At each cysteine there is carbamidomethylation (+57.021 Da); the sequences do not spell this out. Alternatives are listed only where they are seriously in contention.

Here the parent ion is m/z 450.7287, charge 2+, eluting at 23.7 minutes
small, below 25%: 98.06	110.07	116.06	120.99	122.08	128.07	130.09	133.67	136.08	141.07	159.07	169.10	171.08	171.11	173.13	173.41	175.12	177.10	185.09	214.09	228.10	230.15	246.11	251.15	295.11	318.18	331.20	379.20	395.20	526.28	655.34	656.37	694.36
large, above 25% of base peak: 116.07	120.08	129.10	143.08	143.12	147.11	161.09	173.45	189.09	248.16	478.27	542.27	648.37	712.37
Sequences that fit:
  STGIFM(ox)TK | 0.99
PTMs: oxidation on M6; Formula: C39H65N9O13S; Calculated mass: 899.4423 Da; Mass error: +0.7 ppm; Share of listed intensity explained: 55%; Backbone bonds with an ion: 6 of 7; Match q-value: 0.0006; From protein: Autotransporter beta-domain protein (HMPREF0397_1283, D5RDJ8); Taxon: Fusobacterium nucleatum; Order taken from the database: S1-T2
Matched peaks:
| m/z | ion |
|---|---|
| 120.08 | immonium F |
| 129.10 | y1-18 |
| 130.09 | y1-17 |
| 147.11 | y1 |
| 161.09 | a2 |
| 171.08 | b2-18 |
| 189.09 | b2 |
| 228.10 | b3-18 |
| 230.15 | y2-18 |
| 246.11 | b3 |
| 248.16 | y2 |
| 318.18 | internal-GIF |
| 331.20 | y3-64 |
| 395.20 | y3 |
| 478.27 | y4-64 |
| 542.27 | y4 |
| 648.37 | y6-64 |
| 655.34 | y5 |
| 694.36 | y6-18 |
| 712.37 | y6 |

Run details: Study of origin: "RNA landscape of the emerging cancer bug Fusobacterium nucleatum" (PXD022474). The sample is from Fusobacterium nucleatum subsp. nucleatum ATCC 23726. Cleavage enzyme: trypsin. Acquired on Orbitrap Fusion with HCD.